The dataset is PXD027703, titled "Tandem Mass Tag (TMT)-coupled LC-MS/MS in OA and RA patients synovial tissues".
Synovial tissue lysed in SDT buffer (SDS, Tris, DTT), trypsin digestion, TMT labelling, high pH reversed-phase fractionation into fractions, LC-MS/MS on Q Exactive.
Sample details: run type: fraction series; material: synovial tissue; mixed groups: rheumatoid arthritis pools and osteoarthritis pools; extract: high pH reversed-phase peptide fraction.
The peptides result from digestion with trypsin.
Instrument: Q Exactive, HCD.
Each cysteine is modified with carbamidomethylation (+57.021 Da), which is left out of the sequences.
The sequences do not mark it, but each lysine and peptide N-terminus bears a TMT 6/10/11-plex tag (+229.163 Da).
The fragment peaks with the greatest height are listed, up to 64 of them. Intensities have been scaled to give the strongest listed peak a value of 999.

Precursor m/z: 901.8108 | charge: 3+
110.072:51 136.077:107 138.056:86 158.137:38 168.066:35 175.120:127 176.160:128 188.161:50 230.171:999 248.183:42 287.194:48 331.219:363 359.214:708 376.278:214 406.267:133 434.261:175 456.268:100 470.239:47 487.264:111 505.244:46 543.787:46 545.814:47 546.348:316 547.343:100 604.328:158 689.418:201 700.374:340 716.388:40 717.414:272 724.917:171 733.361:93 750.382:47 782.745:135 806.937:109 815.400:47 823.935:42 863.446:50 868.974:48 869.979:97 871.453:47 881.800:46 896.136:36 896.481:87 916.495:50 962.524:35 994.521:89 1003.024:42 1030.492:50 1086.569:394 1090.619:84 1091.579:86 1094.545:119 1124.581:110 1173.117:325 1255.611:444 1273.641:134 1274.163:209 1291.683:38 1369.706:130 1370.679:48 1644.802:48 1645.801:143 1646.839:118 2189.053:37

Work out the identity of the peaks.
imm Y (136.077) | y1 (175.120) | tag ion (230.171) | a1 (331.219) | b1 (359.214) | b2 (456.268) | y4-NH3 (470.239) | y4 (487.264) | internal-PPYF (505.244) | y6 (700.374) | b4 (716.388) | b8^2 (724.917) | internal-PPYFVE (733.361) | y12^2 (806.937) | y7 (815.400) | b5 (863.446) | y13^2 (871.453) | prec-NH3^3 (896.136) | b6 (962.524) | y15^2 (994.521) | y9 (1030.492) | b7 (1091.579) | y17^2 (1124.581) | y18^2 (1173.117) | y11 (1255.611)

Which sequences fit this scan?
EPPYFVEKPQSQDVNPNTR (prob. 0.99)

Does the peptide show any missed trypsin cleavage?
Missed sites: 0.

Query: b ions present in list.
b1, b2, b4, b5, b6, b7 and b8.

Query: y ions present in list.
y1, y4, y6, y7, y9, y11, y12, y13, y15, y17 and y18.